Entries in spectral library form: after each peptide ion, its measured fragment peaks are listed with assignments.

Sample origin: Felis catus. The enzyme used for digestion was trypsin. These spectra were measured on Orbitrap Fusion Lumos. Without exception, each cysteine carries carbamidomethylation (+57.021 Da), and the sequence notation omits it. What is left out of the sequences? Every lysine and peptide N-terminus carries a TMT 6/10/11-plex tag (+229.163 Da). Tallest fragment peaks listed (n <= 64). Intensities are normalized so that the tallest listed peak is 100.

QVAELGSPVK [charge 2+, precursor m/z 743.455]
-----
peak 110.0710 2
peak 136.0752 2
peak 147.6885 2
peak 169.1329 2
peak 175.1555 2
peak 176.1590 2
peak 178.2363 7
peak 188.1593 3
peak 219.9181 2
peak 230.1697 29 "tag ion"
peak 248.1805 2
peak 273.2111 3
peak 315.2592 3
peak 330.2334 6 "a1"
peak 330.2748 2
peak 331.2162 4
peak 358.2284 18 "b1"
peak 359.2126 2
peak 376.2755 23 "y1"
peak 429.3024 2 "a2"
peak 447.3202 2
peak 457.2972 11 "b2"
peak 503.7539 2
peak 505.3171 5
peak 528.3337 7 "b3"
peak 572.3964 17 "y3"
peak 604.3860 4
peak 629.3790 3 "a4"
peak 644.3458 2
peak 657.3762 14 "b4"
peak 659.4278 7 "y4"
peak 668.3881 2
peak 671.3527 3
peak 689.3933 2
peak 702.3986 4
peak 710.3763 2
peak 711.4049 100
peak 716.4501 10 "y5"
peak 734.4512 2 "parent-H2O^2"
peak 734.9468 3 "parent-NH3^2"
peak 751.4520 2
peak 770.4587 8 "b5"
peak 818.4237 3
peak 822.4903 5
peak 827.4819 5 "b6"
peak 829.5325 8 "y6"
peak 871.5182 3
peak 886.5099 2
peak 896.5054 2 "b7-H2O"
peak 900.5070 2
peak 914.5113 8 "b7"
peak 917.4888 2
peak 923.5391 3
peak 958.5743 5 "y7"
peak 1029.6116 8 "y8"
peak 1046.5295 3
peak 1110.6389 3 "b9"
peak 1128.6796 6 "y9"
peak 1264.6710 10
peak 1265.6733 11
peak 1267.6825 6
peak 1327.7296 4
peak 1329.7909 4
peak 1330.7742 10
-----
Conf.: 99%

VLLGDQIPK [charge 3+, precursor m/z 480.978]
-----
peak 101.0704 3 "immonium Q"
peak 102.0545 2
peak 104.0525 2
peak 110.0708 4
peak 120.0801 13
peak 133.0429 4
peak 133.0600 2
peak 136.0751 9
peak 145.9589 2
peak 155.0807 2
peak 159.0907 2
peak 169.1331 2
peak 171.0760 2
peak 173.0549 7 "internal GD"
peak 175.1183 3
peak 177.0687 2
peak 178.2363 15
peak 178.5034 2
peak 182.0802 2
peak 183.1481 2
peak 183.4625 2
peak 197.1275 2
peak 230.1141 2
peak 230.1693 22 "tag ion"
peak 232.8586 2
peak 237.1669 24 "y2^2"
peak 244.0920 4 "internal DQ"
peak 248.1804 2
peak 252.6518 2
peak 263.9964 2
peak 268.1262 2
peak 269.1120 2
peak 301.2434 3 "a1"
peak 302.1157 2
peak 329.2374 9 "b1"
peak 343.2524 4
peak 356.6761 7
peak 376.2747 33 "y1"
peak 386.2597 3
peak 400.2735 2
peak 412.0824 2
peak 416.2329 4
peak 433.2943 3
peak 442.3214 24 "b2"
peak 455.9804 2
peak 473.3269 100 "y2"
peak 489.2851 5
peak 489.3589 6
peak 516.2608 4
peak 555.4050 19 "b3"
peak 586.3386 11
peak 593.3491 5
peak 612.4258 15 "b4"
peak 681.3853 3
peak 685.4060 11
peak 687.4014 3
peak 696.4241 2
peak 727.4525 43 "b5"
peak 744.4772 9
peak 756.4428 8
peak 821.2309 3
peak 827.5145 11 "a6"
peak 855.5102 38 "b6"
peak 1237.3177 3
-----
Conf.: 99%

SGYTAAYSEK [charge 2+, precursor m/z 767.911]
-----
peak 114.1381 11
peak 115.0861 19
peak 136.0754 16 "immonium Y"
peak 169.3686 14
peak 230.1692 100 "tag ion"
peak 238.2084 16
peak 248.1804 21
peak 312.8885 18
peak 317.2003 20 "b1"
peak 343.1111 17
peak 352.1212 22
peak 365.0468 18
peak 376.2745 38 "y1"
peak 388.0462 17
peak 410.4254 17
peak 463.3081 23
peak 477.4009 17
peak 509.2907 21 "a3"
peak 550.0518 18
peak 592.3497 24 "y3"
peak 626.3670 21
peak 638.3331 20 "b4"
peak 658.8605 18
peak 682.3131 35
peak 709.3727 19 "b5"
peak 735.8798 22
peak 740.4573 31
peak 755.4158 24 "y4"
peak 773.3564 41
peak 780.4021 29 "b6"
peak 914.5474 22
peak 943.4636 21 "b7"
peak 1052.2010 20
peak 1108.4563 24
peak 1195.5004 22
peak 1309.5365 58
peak 1376.6812 40
peak 1377.6853 41
peak 1380.6909 50
peak 1420.5522 20
peak 1476.9543 19
peak 1501.6396 21
peak 1531.5507 19
-----
Conf.: 99%

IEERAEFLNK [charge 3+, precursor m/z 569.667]
-----
peak 102.0548 4 "immonium E"
peak 110.0712 10
peak 120.0805 13 "immonium F"
peak 136.0754 3
peak 175.1188 10
peak 176.1598 4
peak 230.1700 41 "tag ion"
peak 248.1809 11
peak 315.2592 6 "a1"
peak 343.2535 9 "b1"
peak 344.1931 3
peak 376.2759 22 "y1"
peak 379.2239 9 "b4^2"
peak 384.7264 4
peak 392.7014 3
peak 406.2292 7 "b5-NH3^2"
peak 465.2673 8
peak 472.2971 13 "b2"
peak 473.3293 6
peak 479.2643 11 "b6^2"
peak 490.3188 28 "y2"
peak 501.2900 3
peak 537.8057 5
peak 548.3320 3
peak 553.8307 7 "y7^2"
peak 564.3271 3
peak 601.3401 10 "b3"
peak 603.4037 16 "y3"
peak 609.3419 5 "b8^2"
peak 612.3373 6
peak 618.3514 30 "y8^2"
peak 618.4009 3
peak 628.3599 4
peak 652.4189 4
peak 666.3605 6 "b9^2"
peak 666.8546 13
peak 675.3671 17
peak 682.8734 10 "y9^2"
peak 739.4148 12
peak 750.4711 12 "y4"
peak 766.3400 5
peak 766.4210 18
peak 774.9326 100
peak 775.5155 4
peak 780.4385 4
peak 788.9306 6
peak 811.4507 12 "b5-NH3"
peak 879.5104 6 "y5"
peak 902.5175 3
peak 940.4958 17 "b6-NH3"
peak 950.5538 6 "y6"
peak 981.5489 9
peak 982.5472 10
peak 983.5685 3
peak 984.5573 4
peak 1077.5685 4
peak 1087.5608 8 "b7-NH3"
peak 1191.6064 4
peak 1320.6912 3
peak 1373.7057 5
peak 1390.7284 12
peak 1392.7416 8
peak 1397.7388 3
peak 1628.8131 3
-----
Conf.: 99%